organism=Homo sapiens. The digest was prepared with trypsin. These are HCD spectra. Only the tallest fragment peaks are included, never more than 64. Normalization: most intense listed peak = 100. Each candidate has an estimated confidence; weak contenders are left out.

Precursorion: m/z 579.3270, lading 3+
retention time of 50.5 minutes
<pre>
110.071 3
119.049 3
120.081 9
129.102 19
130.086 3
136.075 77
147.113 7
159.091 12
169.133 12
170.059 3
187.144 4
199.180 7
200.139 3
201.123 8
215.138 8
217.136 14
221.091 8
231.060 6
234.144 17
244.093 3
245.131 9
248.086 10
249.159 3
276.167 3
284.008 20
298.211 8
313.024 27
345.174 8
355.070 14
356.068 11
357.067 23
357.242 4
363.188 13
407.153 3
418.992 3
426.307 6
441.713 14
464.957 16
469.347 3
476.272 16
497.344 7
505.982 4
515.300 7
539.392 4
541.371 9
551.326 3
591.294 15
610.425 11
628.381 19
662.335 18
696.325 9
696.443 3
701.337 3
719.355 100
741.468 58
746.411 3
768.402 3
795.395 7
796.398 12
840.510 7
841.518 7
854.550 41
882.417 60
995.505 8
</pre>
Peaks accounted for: 147.113 = y(1) +K, 234.144 = y(2) +S, 363.188 = y(3) +E, 476.272 = y(4) +I, 591.294 = y(5) +D, 662.335 = y(6) +A, 719.355 = y(7) +G, 882.417 = y(8) +Y, 441.713 = y(8) 2+, 995.505 = y(9) +L, 245.131 = b(2) +LM, 515.300 = b(5) +AKA, 628.381 = b(6) +L, 741.468 = b(7) +L, 854.550 = b(8) +L, 129.102 = y(1)-H2O, 130.086 = y(1)-NH3, 345.174 = y(3)-H2O, 701.337 = y(7)-H2O, 217.136 = a(2), 200.139 = int(AK), 221.091 = int(YG), 244.093 = int(GAD), 298.211 = int(ALL), 407.153 = int(YGAD), 426.307 = int(KALL), 136.075 = immonium Y
Peptide call: LMAKALLLYGADIESK (very strong, 99%)
Modified residues: none
Precursor mass error: +0.1 ppm
Intensity explained: 65%
Backbone bonds with an ion: 12 of 15
Neutral mass: 1734.959 Da